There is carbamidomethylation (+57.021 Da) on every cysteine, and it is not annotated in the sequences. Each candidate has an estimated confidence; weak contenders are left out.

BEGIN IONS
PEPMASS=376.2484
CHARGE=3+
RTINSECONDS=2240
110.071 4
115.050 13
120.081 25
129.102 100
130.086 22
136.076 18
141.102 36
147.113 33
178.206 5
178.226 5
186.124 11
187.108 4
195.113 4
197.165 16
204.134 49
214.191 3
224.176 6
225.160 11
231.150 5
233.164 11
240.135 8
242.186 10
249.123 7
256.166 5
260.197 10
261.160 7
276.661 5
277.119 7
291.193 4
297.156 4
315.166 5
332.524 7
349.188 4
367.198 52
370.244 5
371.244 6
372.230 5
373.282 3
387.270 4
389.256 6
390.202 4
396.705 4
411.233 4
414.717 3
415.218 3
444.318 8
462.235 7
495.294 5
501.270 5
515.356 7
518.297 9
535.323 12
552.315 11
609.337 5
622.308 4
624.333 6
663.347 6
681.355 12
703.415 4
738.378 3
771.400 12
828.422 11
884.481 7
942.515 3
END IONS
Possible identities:
1. KLQK[GG]AALLK | 98%
Modified residues: a diglycine remnant of ubiquitin on K4 | Calculated monoisotopic mass: 1125.7234 Da | Mass error: -0.0 ppm | Share of listed intensity explained: 32% | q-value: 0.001 | From protein: Large ribosomal subunit protein eL14 (RPL14, P50914) | Protein positions: 129-137 | Taxon: Homo sapiens | Order taken from the database: K1-L2
Peak labels: 129.102 -> y_1-H2O; 130.086 -> y_1-NH3; 147.113 -> y_1; 214.191 -> a_2; 224.176 -> b_2-H2O; 225.160 -> b_2-NH3; 242.186 -> b_2; 260.197 -> y_2; 370.244 -> b_3; 373.282 -> y_3; 444.318 -> y_4; 515.356 -> y_5

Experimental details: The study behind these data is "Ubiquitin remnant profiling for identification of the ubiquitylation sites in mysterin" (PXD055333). The biological material was derived from Homo sapiens. Conditions of this sample: strain: HEK293T; material: cells; genotype: mysterin RING finger and RZ finger mutant (H4014N/H4509A) overexpression; extract: K-ε-GG ubiquitin remnant peptide enrichment. The digest was prepared with trypsin. Which instrument and fragmentation? Orbitrap Fusion Lumos and HCD.